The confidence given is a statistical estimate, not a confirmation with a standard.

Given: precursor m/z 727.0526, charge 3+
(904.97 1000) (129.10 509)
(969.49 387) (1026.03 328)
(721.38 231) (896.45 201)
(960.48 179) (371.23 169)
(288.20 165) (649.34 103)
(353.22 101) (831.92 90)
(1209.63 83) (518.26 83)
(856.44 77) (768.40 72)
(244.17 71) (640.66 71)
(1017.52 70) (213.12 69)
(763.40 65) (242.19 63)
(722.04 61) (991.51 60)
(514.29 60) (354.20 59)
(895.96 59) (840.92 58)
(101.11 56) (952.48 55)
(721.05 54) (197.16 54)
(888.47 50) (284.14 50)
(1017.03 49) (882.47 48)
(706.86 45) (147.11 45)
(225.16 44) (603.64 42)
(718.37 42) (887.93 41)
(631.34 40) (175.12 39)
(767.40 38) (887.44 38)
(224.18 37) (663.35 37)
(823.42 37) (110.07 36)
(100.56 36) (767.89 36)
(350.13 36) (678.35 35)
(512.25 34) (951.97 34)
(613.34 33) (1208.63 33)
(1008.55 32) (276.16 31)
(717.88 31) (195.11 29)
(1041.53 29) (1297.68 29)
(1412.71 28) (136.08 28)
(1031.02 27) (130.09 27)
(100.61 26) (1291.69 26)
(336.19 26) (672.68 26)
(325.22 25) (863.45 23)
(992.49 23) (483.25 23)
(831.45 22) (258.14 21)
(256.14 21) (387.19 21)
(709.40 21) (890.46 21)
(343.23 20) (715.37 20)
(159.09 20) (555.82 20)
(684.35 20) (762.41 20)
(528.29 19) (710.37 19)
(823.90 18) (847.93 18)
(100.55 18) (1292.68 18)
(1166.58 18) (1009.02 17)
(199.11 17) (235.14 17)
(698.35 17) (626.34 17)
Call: KLEPWIDNMRKHINQEK
Assignment confidence: near certain
Modifications: none; Molecular formula: C96H155N29O27S; Bond coverage: 13 of 16; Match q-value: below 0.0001; Protein match: Thioredoxin domain (Amuc_1841, B2UN47); Protein positions: 298-314; Species: Akkermansia muciniphila; Measured neutral mass: 2178.136 Da; Order not shown by the fragments: N8-K11
Peak annotations: a1 = 101.11, imm(H) = 110.07, y1-H2O = 129.10, y1-NH3 = 130.09, y1 = 147.11, imm(W) = 159.09, b2-H2O = 224.18, b2-NH3 = 225.16, b2 = 242.19, internal-PW-CO = 256.14, y2-H2O = 258.14, y2 = 276.16, internal-PW = 284.14, a3 = 343.23, b3-H2O = 353.22, b3-NH3 = 354.20, b3 = 371.23, y3-NH3 = 387.19, internal-PWID = 512.25, y4 = 518.26, y14^3 = 603.64, y5-H2O = 613.34, y5 = 631.34, y10^2 = 649.34, y16^3 = 684.35, y11^2 = 706.86, p-H2O^3 = 721.05, p-NH3^3 = 721.38, y12^2 = 763.40, y6 = 768.40, b13^2 = 831.45, y13-NH3^2 = 847.93, y13^2 = 856.44, b7 = 882.47, b14^2 = 888.47, y14-H2O^2 = 895.96, y14-NH3^2 = 896.45, y14^2 = 904.97, y15-H2O^2 = 960.48, y15^2 = 969.49, b16^2 = 1017.03, y16-NH3^2 = 1017.52, y16^2 = 1026.03, y10 = 1297.68, y11 = 1412.71

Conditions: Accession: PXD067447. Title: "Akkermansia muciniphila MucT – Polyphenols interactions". Species: Akkermansia muciniphila ATCC BAA-835. Sample conditions: strain: MucT (ATCC BAA-835); material: cells; medium: basal medium; treatment: vehicle control; time: 21 h. Protein digestion was performed with trypsin. The peptide ions were fragmented by HCD; the mass spectrometer was Orbitrap Exploris 480.